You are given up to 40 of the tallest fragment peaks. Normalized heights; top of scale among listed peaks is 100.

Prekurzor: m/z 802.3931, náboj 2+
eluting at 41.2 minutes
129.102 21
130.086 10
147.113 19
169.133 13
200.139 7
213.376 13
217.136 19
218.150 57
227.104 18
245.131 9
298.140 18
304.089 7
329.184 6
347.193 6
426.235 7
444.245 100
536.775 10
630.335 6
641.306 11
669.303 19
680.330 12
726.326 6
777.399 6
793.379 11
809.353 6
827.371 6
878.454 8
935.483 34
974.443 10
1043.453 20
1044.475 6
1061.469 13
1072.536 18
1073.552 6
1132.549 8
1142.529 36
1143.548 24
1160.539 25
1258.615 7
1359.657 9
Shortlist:
  LMTDAHGTFSVPEAK 0.99
Elemental formula: C70H110N18O23S
Precursor mass error: +0.3 ppm
Explained intensity: 87%
Backbone bonds with an ion: 12 of 14
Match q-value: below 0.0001
Precursor neutral mass: 1602.772 Da
Peaks accounted for: [(129.102, "y1-H2O"), (130.086, "y1-NH3"), (147.113, "y1"), (200.139, "y2-H2O"), (217.136, "a2"), (218.150, "y2"), (227.104, "internal-PE"), (245.131, "b2"), (298.140, "internal-PEA"), (329.184, "y3-H2O"), (347.193, "y3"), (426.235, "y4-H2O"), (444.245, "y4"), (536.775, "y10^2+"), (641.306, "a6"), (669.303, "b6"), (680.330, "y13^2+"), (726.326, "b7"), (793.379, "parent-H2O^2+"), (809.353, "b8-H2O"), (827.371, "b8"), (878.454, "y8"), (935.483, "y9"), (974.443, "b9"), (1043.453, "b10-H2O"), (1061.469, "b10"), (1072.536, "y10"), (1132.549, "a11"), (1142.529, "b11-H2O"), (1160.539, "b11"), (1258.615, "y12"), (1359.657, "y13")]

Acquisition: Sample source (organism): Maribacter sp. MAR_2009_72. Sample conditions: strain: MAR_2009_72 (DSM 29384); material: cells; medium: HaHa_100V with 0.3 g/L casamino acids; treatment: galactose; dose: 2 g/L; time: harvest at OD600 0.25. Enzymatic digestion was performed using trypsin. Spectra from Q Exactive HF, fragmentation method HCD.